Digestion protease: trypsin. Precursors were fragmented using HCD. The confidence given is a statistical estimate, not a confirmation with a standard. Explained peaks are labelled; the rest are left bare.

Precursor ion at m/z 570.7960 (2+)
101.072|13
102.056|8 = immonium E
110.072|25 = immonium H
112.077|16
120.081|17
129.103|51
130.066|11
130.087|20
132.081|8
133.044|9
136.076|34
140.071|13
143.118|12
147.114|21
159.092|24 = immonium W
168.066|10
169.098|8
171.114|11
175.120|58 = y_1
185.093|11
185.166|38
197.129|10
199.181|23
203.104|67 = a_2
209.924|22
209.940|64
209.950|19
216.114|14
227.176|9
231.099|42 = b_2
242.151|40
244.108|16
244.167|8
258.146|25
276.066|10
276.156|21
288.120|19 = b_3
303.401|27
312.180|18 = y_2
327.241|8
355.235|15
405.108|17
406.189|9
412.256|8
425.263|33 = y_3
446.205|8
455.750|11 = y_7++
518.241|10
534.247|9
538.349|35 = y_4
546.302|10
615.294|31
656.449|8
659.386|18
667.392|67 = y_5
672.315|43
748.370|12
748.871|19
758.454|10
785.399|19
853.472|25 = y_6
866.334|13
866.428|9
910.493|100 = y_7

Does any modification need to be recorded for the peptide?
None to report.

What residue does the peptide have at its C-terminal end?
Arginine (R)

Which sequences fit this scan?
* TEGWEILHR: very strong, 99%

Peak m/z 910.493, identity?
The peak at m/z 910.493 is y_7: the last 7 residues (GWEILHR), charge 1+.

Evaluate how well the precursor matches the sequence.
The error is +4.5 ppm relative to the theoretical m/z of 570.7935.